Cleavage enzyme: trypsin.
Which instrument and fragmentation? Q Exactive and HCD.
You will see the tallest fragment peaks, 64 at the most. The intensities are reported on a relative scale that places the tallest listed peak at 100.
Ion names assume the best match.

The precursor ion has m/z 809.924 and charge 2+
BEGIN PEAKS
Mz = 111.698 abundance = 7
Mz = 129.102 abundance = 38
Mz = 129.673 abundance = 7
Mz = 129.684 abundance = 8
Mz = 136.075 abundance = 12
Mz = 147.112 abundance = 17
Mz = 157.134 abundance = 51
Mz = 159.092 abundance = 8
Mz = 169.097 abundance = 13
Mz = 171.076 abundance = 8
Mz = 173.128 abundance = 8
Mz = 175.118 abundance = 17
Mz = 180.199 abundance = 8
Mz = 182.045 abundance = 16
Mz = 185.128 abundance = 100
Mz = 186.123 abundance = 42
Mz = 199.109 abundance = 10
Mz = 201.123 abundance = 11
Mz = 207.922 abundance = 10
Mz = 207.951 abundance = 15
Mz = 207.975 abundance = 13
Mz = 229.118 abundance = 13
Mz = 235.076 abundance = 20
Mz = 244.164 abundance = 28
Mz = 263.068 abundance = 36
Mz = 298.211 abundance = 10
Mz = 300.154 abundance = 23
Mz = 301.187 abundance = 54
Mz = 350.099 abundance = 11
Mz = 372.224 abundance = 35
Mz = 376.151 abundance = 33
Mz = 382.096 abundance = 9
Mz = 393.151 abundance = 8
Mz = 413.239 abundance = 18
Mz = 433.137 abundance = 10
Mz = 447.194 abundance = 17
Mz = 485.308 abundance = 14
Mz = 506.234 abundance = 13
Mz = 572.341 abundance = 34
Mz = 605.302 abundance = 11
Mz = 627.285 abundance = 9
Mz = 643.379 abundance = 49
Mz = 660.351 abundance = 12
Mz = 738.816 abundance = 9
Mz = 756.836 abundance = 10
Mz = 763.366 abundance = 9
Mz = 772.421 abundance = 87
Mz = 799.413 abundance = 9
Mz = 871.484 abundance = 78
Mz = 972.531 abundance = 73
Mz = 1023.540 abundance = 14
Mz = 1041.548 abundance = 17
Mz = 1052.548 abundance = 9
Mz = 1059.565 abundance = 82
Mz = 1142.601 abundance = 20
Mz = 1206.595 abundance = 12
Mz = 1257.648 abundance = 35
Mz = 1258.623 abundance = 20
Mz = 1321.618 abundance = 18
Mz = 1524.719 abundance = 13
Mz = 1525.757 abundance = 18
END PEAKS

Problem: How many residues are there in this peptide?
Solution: Its length is 16 residues.

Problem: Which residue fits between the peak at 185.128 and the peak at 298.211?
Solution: With a residue mass of 113.084, leucine or isoleucine (L/I) matches the gap of 113.083.

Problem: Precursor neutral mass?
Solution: Neutral mass = 2 × (m/z − 1.00728) = 1617.833 Da.

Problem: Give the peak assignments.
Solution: 147.112 [y1 +K] | 244.164 [y2 +P] | 301.187 [y3 +G] | 372.224 [y4 +A] | 485.308 [y5 +L] | 572.341 [y6 +S] | 643.379 [y7 +A] | 772.421 [y8 +E] | 871.484 [y9 +V] | 972.531 [y10 +T] | 1059.565 [y11 +S] | 1206.595 [y12 +M(+15.99)] | 1321.618 [y13 +D] | 185.128 [b2 +LA] | 298.211 [b3 +L] | 413.239 [b4 +D] | 129.102 [y1-H2O] | 1041.548 [y11-H2O] | 1142.601 [y12-CH4SO] | 157.134 [a2] | 173.128 [int(TV-CO)] | 201.123 [int(TV)] | 229.118 [int(LD)] | 235.076 [int(M(+15.99)S)] | 263.068 [int(DM(+15.99))] | 300.154 [int(ALD)] | 350.099 [int(DM(+15.99)S)] | 376.151 [int(LDM(+15.99))]

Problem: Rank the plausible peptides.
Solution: LALDM(+15.99)STVEASLAGPK
Chance of being right: 99%

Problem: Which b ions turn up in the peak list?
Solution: b2, b3 and b4.